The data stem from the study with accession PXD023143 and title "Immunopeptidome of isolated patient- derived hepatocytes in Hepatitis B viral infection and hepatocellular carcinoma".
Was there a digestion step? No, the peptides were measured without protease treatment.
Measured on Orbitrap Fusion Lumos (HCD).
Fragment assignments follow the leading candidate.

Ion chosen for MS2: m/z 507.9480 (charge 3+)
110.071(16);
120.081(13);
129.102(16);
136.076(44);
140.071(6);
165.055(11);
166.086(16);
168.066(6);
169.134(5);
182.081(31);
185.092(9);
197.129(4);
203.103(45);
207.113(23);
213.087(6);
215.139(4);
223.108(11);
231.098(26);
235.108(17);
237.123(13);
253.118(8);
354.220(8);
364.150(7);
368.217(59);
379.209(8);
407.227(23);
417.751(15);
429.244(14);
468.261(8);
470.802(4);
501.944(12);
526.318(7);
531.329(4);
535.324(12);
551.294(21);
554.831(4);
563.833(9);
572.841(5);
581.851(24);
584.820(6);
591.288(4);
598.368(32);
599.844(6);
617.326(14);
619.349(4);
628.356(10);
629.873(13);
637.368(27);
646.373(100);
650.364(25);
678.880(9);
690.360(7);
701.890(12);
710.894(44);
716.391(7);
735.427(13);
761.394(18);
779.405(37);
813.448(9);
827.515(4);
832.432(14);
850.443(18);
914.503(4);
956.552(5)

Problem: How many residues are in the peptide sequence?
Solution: Number of residues: 13.

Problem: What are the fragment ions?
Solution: 120.081 immonium F | 166.086 y1 | 203.103 a2 | 213.087 b2-H2O | 223.108 y2 | 231.098 b2 | 501.944 prec-H2O+++ | 531.329 y9++ | 572.841 y10-H2O++ | 581.851 y10++ | 584.820 b10-H2O++ | 637.368 y11-H2O++ | 646.373 y11++ | 650.364 b11++ | 678.880 b12++ | 701.890 y12-H2O++ | 710.894 y12++

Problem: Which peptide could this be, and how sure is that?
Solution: TEETLKRAKEIGF, 0.99
Probably mixed in: LQHPDVAAY [z=2] - 182.081 y1 | 253.118 y2 | 379.209 b3 | 591.288 b5 | 690.360 b6 | 761.394 b7 | 832.432 b8